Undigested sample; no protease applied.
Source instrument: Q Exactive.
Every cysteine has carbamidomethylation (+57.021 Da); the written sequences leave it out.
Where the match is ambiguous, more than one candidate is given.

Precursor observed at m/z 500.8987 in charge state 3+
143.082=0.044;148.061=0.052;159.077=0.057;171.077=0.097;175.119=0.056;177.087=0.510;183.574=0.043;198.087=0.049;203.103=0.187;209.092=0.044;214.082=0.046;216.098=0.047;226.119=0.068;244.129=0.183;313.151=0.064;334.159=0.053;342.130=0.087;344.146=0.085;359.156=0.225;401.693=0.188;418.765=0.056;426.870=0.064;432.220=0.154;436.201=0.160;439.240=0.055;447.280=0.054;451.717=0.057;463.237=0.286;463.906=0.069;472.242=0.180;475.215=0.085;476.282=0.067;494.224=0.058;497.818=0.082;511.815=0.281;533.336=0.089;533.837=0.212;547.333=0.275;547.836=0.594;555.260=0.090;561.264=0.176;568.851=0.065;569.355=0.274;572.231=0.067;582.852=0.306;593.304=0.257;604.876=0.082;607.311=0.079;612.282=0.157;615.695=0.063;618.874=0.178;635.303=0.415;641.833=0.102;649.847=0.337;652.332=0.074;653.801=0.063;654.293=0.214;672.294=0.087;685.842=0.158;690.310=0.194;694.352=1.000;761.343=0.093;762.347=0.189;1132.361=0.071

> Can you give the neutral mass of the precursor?
In daltons, 1499.674, from (m/z − 1.00728) × 3.

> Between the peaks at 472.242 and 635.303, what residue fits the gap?
Gap: 163.061 | Match: tyrosine (Y) | Residue mass: 163.063

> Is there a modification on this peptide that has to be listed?
No modification to report.

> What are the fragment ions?
177.087 → y2 +SA
244.129 → b2 +KD
359.156 → b3 +D
472.242 → b4 +L
635.303 → b5 +Y
555.260 → b10(2+)
612.282 → b11(2+) +N
159.077 → y2-H2O
226.119 → b2-H2O
342.130 → b3-NH3
171.077 → b3-H2O(2+)
653.801 → b12-H2O(2+)
654.293 → b12-NH3(2+)
607.311 → a5
344.146 → internal DDL
494.224 → internal YKDS

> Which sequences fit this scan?
KDDLYKDSSGNTSA
Chance of being right: 99%
Could also be: none in contention

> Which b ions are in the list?
b2, b3, b4, b5, b10 and b11.

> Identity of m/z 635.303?
The peak at m/z 635.303 is the ion b5, which here means the first 5 residues (KDDLY), charge 1+.

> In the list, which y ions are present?
y2.